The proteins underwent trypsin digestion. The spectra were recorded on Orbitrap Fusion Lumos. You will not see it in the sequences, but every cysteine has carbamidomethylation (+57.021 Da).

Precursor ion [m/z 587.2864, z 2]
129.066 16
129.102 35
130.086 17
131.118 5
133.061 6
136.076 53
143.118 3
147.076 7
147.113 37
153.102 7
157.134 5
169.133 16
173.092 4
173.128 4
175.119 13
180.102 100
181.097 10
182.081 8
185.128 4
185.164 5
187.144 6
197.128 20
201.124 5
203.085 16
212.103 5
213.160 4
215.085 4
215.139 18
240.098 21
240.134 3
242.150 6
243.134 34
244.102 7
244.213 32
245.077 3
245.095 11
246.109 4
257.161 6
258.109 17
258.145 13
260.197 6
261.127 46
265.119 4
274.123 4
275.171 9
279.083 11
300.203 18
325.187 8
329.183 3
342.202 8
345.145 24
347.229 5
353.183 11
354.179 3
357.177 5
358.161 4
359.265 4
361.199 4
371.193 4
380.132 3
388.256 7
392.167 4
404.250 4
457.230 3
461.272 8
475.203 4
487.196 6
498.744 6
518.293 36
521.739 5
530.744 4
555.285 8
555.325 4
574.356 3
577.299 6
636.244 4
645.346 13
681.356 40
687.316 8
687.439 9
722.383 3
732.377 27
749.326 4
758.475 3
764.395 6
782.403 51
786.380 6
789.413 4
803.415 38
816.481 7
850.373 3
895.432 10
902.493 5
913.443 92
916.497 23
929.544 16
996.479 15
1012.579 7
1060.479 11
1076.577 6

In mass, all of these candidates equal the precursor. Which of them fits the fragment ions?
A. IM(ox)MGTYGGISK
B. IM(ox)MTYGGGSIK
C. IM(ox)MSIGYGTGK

Pick B, IM(ox)MTYGGGSIK.

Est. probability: 0.99
Annotated peaks:
| m/z | ion |
|---|---|
| 129.102 | y1-H2O |
| 130.086 | y1-NH3 |
| 136.076 | imm Y |
| 147.113 | y1 |
| 197.128 | b2-CH4SO |
| 240.134 | internal-GSI-H2O |
| 258.145 | internal-GSI |
| 260.197 | y2 |
| 261.127 | b2 |
| 347.229 | y3 |
| 380.132 | internal-M(ox)MT |
| 392.167 | b3 |
| 404.250 | y4 |
| 457.230 | y9++ |
| 461.272 | y5 |
| 475.203 | b4-H2O |
| 498.744 | y10-CH4SO++ |
| 518.293 | y6 |
| 521.739 | y10-H2O++ |
| 530.744 | y10++ |
| 555.285 | precursor-CH4SO++ |
| 681.356 | y7 |
| 764.395 | y8-H2O |
| 782.403 | y8 |
| 850.373 | b9-CH4SO |
| 895.432 | y9-H2O |
| 913.443 | y9 |
| 996.479 | y10-CH4SO |
| 1060.479 | y10 |